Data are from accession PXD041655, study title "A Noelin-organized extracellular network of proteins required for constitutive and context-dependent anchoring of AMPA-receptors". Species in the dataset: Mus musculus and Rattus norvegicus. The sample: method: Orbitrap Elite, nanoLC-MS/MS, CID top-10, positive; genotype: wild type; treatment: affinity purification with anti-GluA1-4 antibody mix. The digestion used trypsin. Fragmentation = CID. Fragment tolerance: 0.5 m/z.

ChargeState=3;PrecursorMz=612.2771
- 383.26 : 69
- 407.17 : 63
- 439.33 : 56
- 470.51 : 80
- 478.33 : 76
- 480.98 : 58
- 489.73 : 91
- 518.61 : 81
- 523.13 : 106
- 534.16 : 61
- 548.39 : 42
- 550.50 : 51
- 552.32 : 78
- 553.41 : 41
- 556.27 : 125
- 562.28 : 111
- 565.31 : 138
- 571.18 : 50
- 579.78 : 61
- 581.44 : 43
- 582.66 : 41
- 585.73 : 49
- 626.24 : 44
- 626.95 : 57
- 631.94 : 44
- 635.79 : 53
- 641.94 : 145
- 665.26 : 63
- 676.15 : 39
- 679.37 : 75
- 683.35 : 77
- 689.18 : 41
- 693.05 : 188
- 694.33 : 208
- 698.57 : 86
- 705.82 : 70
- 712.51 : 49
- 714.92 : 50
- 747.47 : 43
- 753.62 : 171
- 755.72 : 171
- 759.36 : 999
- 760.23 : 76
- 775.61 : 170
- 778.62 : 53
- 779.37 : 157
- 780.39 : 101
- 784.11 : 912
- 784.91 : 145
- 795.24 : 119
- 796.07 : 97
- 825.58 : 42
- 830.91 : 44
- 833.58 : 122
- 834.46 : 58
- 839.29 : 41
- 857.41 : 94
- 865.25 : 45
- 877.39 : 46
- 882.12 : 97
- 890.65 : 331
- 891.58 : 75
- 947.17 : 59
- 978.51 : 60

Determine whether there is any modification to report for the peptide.
Yep: carbamidomethylation on C6.

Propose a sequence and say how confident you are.
DRGQFC[+57.0215]LTYESAMTR
Conf.: 0.99

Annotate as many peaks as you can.
407.17 -> y3 | 478.33 -> y4 | 489.73 -> b8^2 | 562.28 -> b9-18^2 | 565.31 -> y5 | 679.37 -> b11^2 | 694.33 -> y6 | 714.92 -> b12^2 | 830.91 -> b14^2 | 857.41 -> y7 | 877.39 -> b7 | 978.51 -> b8

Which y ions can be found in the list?
y3, y4, y5, y6 and y7.